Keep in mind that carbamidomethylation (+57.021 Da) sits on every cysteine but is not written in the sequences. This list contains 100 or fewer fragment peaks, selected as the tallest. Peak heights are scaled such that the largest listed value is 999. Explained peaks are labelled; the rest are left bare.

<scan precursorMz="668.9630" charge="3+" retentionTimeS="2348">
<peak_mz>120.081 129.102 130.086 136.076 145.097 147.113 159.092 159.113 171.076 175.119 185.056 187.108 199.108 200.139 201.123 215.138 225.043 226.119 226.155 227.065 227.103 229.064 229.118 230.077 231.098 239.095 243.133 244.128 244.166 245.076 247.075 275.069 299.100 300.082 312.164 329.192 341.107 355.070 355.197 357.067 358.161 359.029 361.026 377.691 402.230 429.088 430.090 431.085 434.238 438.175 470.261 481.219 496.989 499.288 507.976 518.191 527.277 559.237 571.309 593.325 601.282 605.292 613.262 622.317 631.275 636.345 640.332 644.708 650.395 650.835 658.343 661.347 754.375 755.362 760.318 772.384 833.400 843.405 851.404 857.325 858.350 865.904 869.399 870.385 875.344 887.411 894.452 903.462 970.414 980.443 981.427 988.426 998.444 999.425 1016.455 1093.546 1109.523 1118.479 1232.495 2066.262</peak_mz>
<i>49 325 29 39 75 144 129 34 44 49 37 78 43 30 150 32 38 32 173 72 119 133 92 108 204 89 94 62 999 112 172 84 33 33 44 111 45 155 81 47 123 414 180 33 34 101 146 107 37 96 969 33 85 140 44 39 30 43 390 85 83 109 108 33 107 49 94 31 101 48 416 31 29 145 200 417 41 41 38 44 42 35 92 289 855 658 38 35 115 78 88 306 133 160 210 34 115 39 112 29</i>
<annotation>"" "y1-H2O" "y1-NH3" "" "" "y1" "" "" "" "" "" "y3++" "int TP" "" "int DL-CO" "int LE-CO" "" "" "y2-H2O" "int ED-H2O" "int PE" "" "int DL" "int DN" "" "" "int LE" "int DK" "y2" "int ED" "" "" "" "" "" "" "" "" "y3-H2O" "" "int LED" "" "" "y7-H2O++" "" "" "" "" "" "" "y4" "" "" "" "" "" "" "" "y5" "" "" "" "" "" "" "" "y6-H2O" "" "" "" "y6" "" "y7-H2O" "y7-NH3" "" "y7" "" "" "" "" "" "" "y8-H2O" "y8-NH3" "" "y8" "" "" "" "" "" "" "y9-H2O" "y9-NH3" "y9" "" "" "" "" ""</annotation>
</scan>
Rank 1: DCDKLEDLEDNSTPEPK (confidence 0.99)
PTMs: only the fixed ones | Molecular formula: C81H129N21O36S | Monoisotopic mass: 2003.8630 Da | Precursor error: +2.1 ppm | Backbone bonds with an ion: 9 of 16 | Protein: Vasculin-like protein 1 (GPBP1L1, Q9HC44) | Position in protein: 342-358 | Species: Homo sapiens | Observed mass: 2003.867 Da | Order not shown by the fragments: D1-L8

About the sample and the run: Organism of origin: Homo sapiens. The proteins were cleaved with trypsin. The spectra were recorded with HCD fragmentation.